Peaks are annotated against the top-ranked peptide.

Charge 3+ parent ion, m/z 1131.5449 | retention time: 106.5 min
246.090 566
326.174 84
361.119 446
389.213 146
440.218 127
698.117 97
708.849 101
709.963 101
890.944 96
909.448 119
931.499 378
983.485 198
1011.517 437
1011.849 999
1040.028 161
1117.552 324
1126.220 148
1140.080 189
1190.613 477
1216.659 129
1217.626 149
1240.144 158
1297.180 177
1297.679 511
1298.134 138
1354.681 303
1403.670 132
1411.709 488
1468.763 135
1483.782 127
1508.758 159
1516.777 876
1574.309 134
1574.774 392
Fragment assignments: 246.090 = b2; 361.119 = b3; 389.213 = y3; 890.944 = y15(2+); 931.499 = y7; 983.485 = y17(2+); 1011.517 = y27(3+); 1011.849 = y27(3+)+i; 1040.028 = y18(2+); 1117.552 = y9; 1140.080 = y20(2+); 1190.613 = y21(2+); 1240.144 = y22(2+); 1297.180 = y23(2+); 1297.679 = y23(2+)+i; 1354.681 = y24(2+); 1411.709 = y25(2+); 1516.777 = y27(2+); 1574.309 = y28(2+)
Putative peptide: NMDPLNDNVTSLLNASSDKFVADLWKDVDR, 0.90
Molecular formula: C146H230N40O51S
Precursor mass error: -6.6 ppm
Backbone bonds with an ion: 14 of 29
Protein match: Myosin-11 (MYH11, P35749)
Residues the ladder does not order: N1-M2, P4-L5, S11-L12, N14-A15, S16-V21, A22-D23, L24-D27, V28-R30

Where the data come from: The biological source of the sample is Homo sapiens. Recorded for this sample: material: lung tissue; clinical group: adjacent non-malignant lung tissue; method: nanoLC-MS/MS, Q Exactive Plus, data-dependent, label-free. Peptides were produced with trypsin as the protease. Spectra were acquired by HCD fragmentation.